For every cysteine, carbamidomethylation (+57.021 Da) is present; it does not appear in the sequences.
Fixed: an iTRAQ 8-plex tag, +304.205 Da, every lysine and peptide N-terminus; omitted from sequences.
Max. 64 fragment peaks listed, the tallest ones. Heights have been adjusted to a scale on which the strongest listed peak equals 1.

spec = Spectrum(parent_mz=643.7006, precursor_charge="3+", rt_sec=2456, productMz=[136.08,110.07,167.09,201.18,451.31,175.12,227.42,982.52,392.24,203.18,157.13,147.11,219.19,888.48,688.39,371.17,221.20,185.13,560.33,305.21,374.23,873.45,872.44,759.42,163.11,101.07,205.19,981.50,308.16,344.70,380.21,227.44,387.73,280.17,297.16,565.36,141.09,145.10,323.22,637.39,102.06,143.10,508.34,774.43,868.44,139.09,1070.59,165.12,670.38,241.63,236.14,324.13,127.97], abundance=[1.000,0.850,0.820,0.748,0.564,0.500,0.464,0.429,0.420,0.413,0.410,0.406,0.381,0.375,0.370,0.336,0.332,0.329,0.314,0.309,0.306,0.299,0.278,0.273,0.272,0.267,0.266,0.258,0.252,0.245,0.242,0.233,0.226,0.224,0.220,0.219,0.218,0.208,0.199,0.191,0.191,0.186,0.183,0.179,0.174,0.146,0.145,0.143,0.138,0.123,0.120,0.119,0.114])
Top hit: SPAQAELSYLNK, secure
Modifications: only the fixed ones
Monoisotopic mass: 1928.0829 Da
Mass error: -1.5 ppm
Intensity explained: 29%
Bond coverage: 7 of 11
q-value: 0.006
Measured neutral mass: 1928.080 Da
Order not fixed by the main ion series: P2-A3, L7-L10
Ions assigned: immonium Q at 101.07, immonium E at 102.06, immonium Y at 136.08, internal PAQ at 297.16, intact tag at 305.21, b1 at 392.24, y1 at 451.31, b3 at 560.33, y2 at 565.36, b4-H2O at 670.38, b4 at 688.39, b5 at 759.42, b6 at 888.48, b8-H2O at 1070.59

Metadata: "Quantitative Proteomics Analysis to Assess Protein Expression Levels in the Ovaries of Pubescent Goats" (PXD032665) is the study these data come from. Taxon: Capra hircus. Experimental condition: strain: Anhui white goat; material: ovary; itraq mix: prepubertal and pubertal ovaries. The protease here was trypsin. Analysis was carried out on Q Exactive HF.